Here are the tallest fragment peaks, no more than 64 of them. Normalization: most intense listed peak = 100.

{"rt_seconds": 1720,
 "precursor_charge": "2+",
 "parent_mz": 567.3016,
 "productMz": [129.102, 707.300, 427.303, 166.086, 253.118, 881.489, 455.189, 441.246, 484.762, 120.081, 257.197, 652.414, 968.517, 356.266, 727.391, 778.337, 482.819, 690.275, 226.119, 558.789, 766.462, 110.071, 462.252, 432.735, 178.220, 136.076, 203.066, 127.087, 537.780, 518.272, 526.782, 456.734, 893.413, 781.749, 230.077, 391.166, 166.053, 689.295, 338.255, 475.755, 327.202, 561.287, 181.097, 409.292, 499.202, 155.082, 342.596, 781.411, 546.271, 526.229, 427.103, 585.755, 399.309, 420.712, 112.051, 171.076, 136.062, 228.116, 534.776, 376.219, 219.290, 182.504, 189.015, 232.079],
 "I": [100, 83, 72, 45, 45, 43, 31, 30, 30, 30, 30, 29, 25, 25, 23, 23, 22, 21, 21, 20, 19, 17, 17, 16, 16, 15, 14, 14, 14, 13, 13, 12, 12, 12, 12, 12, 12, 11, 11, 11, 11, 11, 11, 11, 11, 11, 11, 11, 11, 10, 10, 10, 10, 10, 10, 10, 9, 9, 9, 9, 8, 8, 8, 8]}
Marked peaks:
mz,ion
120.081,immonium F
166.086,y1
203.066,int(DS)
226.119,int(PQ)
230.077,int(ND)
253.118,y2
257.197,b2
338.255,b3-H2O
356.266,b3
399.309,a4
409.292,b4-H2O
427.303,b4
432.735,b8-NH3 2+
441.246,b8 2+
455.189,int(PQND)
475.755,b9-H2O 2+
484.762,b9 2+
558.789,prec-NH3 2+
652.414,b6
689.295,y6-H2O
690.275,y6-NH3
707.300,y6
766.462,b7
778.337,y7
881.489,b8
968.517,b9
ID: KKVAPQNDSF (high)
Modified residues: none
Molecular formula: C50H80N14O16
Precursor error: +0.9 ppm
Matched intensity: 57%
Backbone bonds with an ion: 7 of 9
Protein match: Far upstream element-binding protein 1 (FUBP1, Q96AE4)
Location: 76-85
Residues the ladder does not order: P5-Q6

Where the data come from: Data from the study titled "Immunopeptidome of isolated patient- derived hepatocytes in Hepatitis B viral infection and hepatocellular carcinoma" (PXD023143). The biological material was derived from Homo sapiens. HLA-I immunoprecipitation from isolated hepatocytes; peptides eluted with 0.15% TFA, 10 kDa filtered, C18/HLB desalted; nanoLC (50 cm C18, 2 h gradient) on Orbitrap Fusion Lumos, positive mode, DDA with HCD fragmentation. Experimental condition: extract: HLA-I bound peptides (immunoprecipitation). Digestion enzyme: none used. Instrument: Orbitrap Fusion Lumos, HCD.